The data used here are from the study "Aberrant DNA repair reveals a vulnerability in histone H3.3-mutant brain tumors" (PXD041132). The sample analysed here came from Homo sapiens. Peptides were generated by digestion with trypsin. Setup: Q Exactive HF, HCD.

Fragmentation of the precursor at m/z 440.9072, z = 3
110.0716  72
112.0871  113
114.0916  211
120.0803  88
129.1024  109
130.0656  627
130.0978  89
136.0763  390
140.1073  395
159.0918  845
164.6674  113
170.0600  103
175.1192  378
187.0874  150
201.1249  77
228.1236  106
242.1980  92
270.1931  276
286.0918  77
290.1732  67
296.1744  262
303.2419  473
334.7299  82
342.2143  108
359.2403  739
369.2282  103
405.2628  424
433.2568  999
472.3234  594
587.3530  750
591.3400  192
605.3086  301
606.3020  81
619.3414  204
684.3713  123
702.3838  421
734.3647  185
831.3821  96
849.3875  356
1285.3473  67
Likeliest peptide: RLYWDDLK[+56.0262]R
Confidence: probable, 90%
Mods: propionylation on K8 | Calculated monoisotopic mass: 1319.6986 Da | Precursor mass error: +0.9 ppm | Bond coverage: 7 of 8 | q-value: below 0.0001 | From protein: Transferrin receptor protein 1 (TFRC, P02786) | Organism: Homo sapiens | Order not shown by the fragments: R1-L2
Ion assignments:
110.0716  72 <?>
112.0871  113 <R-NH3 immonium>
114.0916  211 <?>
120.0803  88 <?>
129.1024  109 <?>
130.0656  627 <?>
130.0978  89 <?>
136.0763  390 <Y immonium>
140.1073  395 <?>
159.0918  845 <W immonium>
164.6674  113 <?>
170.0600  103 <?>
175.1192  378 <y1>
187.0874  150 <?>
201.1249  77 <?>
228.1236  106 <?>
242.1980  92 <a2>
270.1931  276 <b2>
286.0918  77 <?>
290.1732  67 <?>
296.1744  262 <?>
303.2419  473 <?>
334.7299  82 <?>
342.2143  108 <y2-NH3>
359.2403  739 <y2>
369.2282  103 <?>
405.2628  424 <a3>
433.2568  999 <b3>
472.3234  594 <y3>
587.3530  750 <y4>
591.3400  192 <a4>
605.3086  301 <?>
606.3020  81 <?>
619.3414  204 <b4>
684.3713  123 <y5-H2O>
702.3838  421 <y5>
734.3647  185 <b5>
831.3821  96 <b6-H2O>
849.3875  356 <b6>
1285.3473  67 <?>